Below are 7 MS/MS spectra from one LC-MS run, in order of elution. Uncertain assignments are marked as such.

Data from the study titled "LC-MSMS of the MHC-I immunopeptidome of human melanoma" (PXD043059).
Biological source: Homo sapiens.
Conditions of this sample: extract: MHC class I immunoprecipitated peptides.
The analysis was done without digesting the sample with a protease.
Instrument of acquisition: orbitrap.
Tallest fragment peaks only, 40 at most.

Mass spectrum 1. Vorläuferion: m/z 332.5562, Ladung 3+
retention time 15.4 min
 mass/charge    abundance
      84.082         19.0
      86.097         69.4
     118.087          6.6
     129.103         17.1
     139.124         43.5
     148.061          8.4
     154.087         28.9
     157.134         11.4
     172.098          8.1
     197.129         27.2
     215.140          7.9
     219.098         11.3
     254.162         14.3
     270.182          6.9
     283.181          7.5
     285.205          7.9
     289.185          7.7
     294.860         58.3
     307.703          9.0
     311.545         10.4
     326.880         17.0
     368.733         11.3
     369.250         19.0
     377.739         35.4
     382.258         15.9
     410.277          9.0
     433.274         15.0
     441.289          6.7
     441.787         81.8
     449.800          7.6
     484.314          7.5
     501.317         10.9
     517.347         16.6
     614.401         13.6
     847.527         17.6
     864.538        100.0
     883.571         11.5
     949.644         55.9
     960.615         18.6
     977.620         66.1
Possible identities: unidentified
Precursor neutral mass: 994.647 Da

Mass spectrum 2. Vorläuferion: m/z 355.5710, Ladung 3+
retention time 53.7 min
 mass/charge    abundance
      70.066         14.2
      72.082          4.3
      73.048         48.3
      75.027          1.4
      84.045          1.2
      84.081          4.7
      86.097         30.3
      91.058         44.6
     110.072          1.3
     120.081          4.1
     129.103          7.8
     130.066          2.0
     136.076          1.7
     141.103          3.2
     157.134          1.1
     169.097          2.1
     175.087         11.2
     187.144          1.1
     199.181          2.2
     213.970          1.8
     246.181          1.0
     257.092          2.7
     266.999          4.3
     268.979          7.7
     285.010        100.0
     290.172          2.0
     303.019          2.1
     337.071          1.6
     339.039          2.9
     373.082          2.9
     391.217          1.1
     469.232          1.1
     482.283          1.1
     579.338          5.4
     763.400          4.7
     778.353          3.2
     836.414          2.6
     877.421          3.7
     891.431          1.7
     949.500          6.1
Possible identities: unassigned
Precursor neutral mass: 1063.691 Da

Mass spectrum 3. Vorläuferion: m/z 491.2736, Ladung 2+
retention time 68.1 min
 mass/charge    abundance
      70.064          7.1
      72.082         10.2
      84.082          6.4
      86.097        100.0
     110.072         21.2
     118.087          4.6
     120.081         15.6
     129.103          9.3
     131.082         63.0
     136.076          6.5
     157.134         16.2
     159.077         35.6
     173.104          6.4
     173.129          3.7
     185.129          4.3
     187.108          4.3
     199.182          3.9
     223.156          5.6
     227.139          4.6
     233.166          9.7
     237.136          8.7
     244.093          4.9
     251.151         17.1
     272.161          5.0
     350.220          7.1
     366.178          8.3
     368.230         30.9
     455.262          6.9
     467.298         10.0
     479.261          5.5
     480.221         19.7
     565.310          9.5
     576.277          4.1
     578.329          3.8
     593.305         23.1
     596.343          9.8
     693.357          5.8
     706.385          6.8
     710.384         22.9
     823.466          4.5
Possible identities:
#1 SALNEVHLV | 0.98
Chemical formula: C43H72N12O14
Precursor mass error: +3.6 ppm
Backbone bonds with an ion: 6 of 8
Source protein: E3 ubiquitin-protein ligase UBR4 (UBR4, Q5T4S7)
Precursor neutral mass: 980.533 Da
Residues whose order the peaks leave open: S1-A2, H7-L8
Peak annotations:
- 86.097: immonium L/I
- 131.082: a2
- 159.077: b2
- 368.230: y3
- 710.384: y6
- 110.072: immonium H
- 480.221: int. NEVH
- 251.151: int. HL
- 157.134: int. AL-CO
- 72.082: immonium V
- 467.298: y4
- 596.343: y5
- 237.136: int. VH
- 366.178: int. EVH
- 350.220: y3-H2O
- 693.357: y6-NH3
- 223.156: int. HL-CO
- 479.261: int. EVHL
- 272.161: b3
- 244.093: int. NE
- 118.087: y1
- 823.466: y7
- 185.129: int. AL
- 578.329: y5-H2O

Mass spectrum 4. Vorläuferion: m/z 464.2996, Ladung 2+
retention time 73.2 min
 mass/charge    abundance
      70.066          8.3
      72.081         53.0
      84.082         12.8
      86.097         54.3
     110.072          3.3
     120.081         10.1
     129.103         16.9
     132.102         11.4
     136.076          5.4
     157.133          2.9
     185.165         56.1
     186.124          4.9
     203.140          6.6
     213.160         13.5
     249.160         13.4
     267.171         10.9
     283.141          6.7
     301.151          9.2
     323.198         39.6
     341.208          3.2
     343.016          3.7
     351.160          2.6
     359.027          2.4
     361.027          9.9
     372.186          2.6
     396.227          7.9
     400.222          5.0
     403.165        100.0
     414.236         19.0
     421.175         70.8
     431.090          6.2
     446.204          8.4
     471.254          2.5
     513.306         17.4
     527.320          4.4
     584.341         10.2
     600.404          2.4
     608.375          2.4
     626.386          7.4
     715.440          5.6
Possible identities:
#1 VLDGKIVAL | 0.70
#2 LVTQALAVL | 0.20
Precursor neutral mass: 926.585 Da
Peak annotations for the first candidate:
- 185.165: a2
- 86.097: immonium L/I
- 72.081: immonium V
- 414.236: int. LDGK
- 513.306: b5
- 213.160: b2
- 84.082: immonium K-NH3
- 132.102: y1
- 301.151: int. DGK
- 626.386: b6
- 203.140: y2
- 715.440: y7
- 608.375: b6-H2O
- 600.404: y6

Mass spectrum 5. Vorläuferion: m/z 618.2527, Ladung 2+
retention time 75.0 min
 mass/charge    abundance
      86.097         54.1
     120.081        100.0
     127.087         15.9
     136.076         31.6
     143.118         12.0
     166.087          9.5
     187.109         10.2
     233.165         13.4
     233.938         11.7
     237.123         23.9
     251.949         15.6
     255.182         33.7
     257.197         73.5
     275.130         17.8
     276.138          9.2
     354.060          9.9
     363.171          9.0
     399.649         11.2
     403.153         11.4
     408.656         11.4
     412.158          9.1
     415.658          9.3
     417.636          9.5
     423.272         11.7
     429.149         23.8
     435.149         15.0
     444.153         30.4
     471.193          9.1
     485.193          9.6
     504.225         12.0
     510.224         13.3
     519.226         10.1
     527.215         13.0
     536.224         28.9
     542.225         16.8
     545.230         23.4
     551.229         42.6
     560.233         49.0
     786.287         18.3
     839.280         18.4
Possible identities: unassigned
Precursor neutral mass: 1234.491 Da

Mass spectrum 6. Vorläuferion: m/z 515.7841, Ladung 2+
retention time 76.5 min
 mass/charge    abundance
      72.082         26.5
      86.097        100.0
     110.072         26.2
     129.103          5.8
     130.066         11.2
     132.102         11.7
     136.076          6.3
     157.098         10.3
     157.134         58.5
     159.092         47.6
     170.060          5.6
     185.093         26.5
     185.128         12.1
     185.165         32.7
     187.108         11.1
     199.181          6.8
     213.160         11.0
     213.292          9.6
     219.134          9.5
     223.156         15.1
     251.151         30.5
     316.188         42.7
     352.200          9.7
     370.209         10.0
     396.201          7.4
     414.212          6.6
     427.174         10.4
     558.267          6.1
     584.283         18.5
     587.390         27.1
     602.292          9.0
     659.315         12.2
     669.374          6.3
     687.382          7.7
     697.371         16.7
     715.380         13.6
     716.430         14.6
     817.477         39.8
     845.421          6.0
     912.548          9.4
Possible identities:
#1 HLYTSLPSL | 0.95
Chemical formula: C48H75N11O14
Precursor mass error: +4.0 ppm
Backbone bonds with an ion: 6 of 8
Source protein: Transcription cofactor vestigial-like protein 4 (VGLL4, Q14135)
Precursor neutral mass: 1029.554 Da
Residues whose order the peaks leave open: H1-L2, T4-S5
Peak annotations:
- 86.097: immonium L/I
- 316.188: y3
- 251.151: b2
- 185.093: int. PS
- 110.072: immonium H
- 584.283: b5-H2O
- 697.371: b6-H2O
- 223.156: a2
- 715.380: b6
- 132.102: y1
- 157.098: int. PS-CO
- 219.134: y2
- 602.292: b5
- 687.382: a6
- 396.201: b3-H2O
- 414.212: b3
- 136.076: immonium Y

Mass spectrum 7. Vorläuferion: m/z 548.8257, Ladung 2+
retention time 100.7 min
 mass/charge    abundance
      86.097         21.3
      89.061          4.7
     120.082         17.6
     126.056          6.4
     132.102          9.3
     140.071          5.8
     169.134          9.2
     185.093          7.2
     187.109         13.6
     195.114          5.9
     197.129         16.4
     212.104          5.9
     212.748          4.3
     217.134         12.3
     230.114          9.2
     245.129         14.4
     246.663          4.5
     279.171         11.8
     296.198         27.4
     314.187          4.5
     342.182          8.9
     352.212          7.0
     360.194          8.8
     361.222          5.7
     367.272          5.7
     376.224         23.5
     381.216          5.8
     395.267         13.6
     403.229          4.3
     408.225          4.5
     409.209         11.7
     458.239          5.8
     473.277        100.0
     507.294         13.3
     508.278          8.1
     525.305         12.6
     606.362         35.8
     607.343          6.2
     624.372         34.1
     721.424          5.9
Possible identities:
#1 QTPVVVPPFL | 0.99
Chemical formula: C54H85N11O13
Precursor mass error: +3.7 ppm
Backbone bonds with an ion: 6 of 9
Source protein: Beta-casein (CSN2, P02666)
Precursor neutral mass: 1095.637 Da
Residues whose order the peaks leave open: Q1-T2, P3-V5
Peak annotations:
- 473.277: y4
- 606.362: b6-H2O
- 624.372: b6
- 296.198: int. PVV
- 376.224: y3
- 86.097: immonium L/I
- 120.082: immonium F
- 197.129: int. PV
- 245.129: int. PF
- 395.267: int. PVVV
- 507.294: b5-H2O
- 525.305: b5
- 217.134: int. PF-CO
- 279.171: y2
- 409.209: b4-NH3
- 132.102: y1
- 169.134: int. PV-CO
- 230.114: b2
- 342.182: int. PPF
- 508.278: b5-NH3
- 607.343: b6-NH3
- 721.424: b7
- 212.104: b2-H2O
- 195.114: int. PP
- 408.225: b4-H2O